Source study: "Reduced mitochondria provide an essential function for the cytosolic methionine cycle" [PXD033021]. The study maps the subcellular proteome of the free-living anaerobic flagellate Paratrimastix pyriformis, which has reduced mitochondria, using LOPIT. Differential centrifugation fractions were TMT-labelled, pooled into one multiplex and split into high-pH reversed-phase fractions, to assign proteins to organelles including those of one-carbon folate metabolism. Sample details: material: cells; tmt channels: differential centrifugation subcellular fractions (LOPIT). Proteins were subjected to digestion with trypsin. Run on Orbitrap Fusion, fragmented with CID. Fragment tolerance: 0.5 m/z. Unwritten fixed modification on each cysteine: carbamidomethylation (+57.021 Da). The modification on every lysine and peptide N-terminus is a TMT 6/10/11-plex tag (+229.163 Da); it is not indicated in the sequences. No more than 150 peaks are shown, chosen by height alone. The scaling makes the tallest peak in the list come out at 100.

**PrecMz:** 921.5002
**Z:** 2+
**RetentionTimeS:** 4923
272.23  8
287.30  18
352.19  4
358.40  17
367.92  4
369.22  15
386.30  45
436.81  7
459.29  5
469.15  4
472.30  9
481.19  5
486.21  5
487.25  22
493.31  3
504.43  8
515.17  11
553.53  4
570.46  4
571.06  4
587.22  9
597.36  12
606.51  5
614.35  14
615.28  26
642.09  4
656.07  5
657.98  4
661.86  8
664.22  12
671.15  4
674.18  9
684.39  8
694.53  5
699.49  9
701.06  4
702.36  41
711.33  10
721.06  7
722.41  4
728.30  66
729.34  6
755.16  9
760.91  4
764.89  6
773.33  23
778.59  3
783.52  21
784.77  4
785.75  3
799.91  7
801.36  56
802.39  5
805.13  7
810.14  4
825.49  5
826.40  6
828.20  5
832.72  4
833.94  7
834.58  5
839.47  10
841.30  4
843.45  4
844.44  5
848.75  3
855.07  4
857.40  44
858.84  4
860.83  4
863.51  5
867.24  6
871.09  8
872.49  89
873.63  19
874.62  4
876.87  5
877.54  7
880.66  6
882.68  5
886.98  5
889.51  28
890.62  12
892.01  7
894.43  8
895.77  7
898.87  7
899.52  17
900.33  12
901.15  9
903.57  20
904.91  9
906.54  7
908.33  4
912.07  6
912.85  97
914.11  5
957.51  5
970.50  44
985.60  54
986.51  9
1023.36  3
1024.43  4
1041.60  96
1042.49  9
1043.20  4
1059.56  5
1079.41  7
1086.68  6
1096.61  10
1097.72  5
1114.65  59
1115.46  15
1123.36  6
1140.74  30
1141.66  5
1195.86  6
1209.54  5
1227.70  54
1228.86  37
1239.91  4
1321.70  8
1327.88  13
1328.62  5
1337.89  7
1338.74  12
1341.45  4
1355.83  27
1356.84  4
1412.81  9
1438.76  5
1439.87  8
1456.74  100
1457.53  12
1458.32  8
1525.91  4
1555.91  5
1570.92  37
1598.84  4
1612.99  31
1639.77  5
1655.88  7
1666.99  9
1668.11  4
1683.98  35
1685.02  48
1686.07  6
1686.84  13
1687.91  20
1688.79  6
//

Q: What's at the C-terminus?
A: Arginine, i.e. R.

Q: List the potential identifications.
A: GVTQSVAIENVENPR 99%

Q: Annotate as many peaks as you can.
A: 1456.74 is y13, 912.85 is precursor-H2O²⁺, 1041.60 is y9, 872.49 is b7, 728.30 is y6, 1114.65 is b9, 801.36 is b6, 1227.70 is y11, 985.60 is b8, 386.30 is y3 or b2, 857.40 is y7, 970.50 is y8, 702.36 is b5, 1228.86 is y11 13C, 1570.92 is b13, 1140.74 is y10, 1355.83 is y12, 615.28 is b4, 487.25 is b3, 783.52 is b6-H2O, 873.63 is b7 13C, 287.30 is b1, 358.40 is a2, 369.22 is y3-NH3 or b2-NH3, 1115.46 is b9 13C, 614.35 is y5, 1327.88 is b11, 597.36 is b4-H2O or y5-NH3, 1338.74 is y12-NH3, 515.17 is y4, 711.33 is y6-NH3, 839.47 is y7-H2O, 1096.61 is b9-H2O, 1042.49 is y9 13C, 986.51 is b8 13C, 1439.87 is b12-NH3 or y13-NH3, 684.39 is b5-H2O, 272.23 is y2, 729.34 is y6 13C, 459.29 is a3, 1555.91 is y14, 1141.66 is y10 13C, 802.39 is b6 13C, 1209.54 is y11-H2O, 1356.84 is y12 13C

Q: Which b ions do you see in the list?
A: b1, b3, b4, b5, b6, b7, b8, b9, b11 and b13.